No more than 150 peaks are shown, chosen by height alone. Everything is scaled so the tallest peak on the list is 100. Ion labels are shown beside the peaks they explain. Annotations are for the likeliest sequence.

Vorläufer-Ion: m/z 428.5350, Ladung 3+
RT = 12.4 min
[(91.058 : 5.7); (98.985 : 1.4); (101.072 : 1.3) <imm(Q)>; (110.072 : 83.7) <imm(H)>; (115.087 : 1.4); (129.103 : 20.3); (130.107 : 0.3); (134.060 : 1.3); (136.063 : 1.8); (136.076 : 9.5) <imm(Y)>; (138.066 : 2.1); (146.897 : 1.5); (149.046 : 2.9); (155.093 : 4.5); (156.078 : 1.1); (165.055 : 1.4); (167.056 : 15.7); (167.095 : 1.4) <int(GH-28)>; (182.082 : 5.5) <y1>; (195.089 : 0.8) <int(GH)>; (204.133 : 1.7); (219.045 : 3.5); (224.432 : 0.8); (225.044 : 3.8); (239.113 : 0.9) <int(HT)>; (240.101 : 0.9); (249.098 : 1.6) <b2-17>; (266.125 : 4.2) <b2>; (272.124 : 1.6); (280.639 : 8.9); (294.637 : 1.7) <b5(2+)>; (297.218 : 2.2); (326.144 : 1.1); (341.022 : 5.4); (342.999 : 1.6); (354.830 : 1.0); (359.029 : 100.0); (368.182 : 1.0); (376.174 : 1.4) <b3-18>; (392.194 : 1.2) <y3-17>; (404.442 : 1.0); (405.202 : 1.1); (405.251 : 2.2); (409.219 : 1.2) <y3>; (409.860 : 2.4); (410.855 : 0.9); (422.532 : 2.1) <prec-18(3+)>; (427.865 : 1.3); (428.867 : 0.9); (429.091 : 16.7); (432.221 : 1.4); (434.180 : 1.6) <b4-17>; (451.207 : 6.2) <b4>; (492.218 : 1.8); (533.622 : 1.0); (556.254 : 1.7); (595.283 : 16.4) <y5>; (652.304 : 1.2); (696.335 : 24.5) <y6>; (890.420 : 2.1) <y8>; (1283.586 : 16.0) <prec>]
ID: HQQGHTGERAY, probability 99%
Molecular formula: C53H78N20O18; Backbone bonds with an ion: 7 of 10; Neutral mass: 1282.583 Da; Order not shown by the fragments: H1-Q2, G7-E8, R9-A10

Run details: The sample was taken from Homo sapiens. The peptides were analyzed without enzymatic digestion. Source instrument: orbitrap.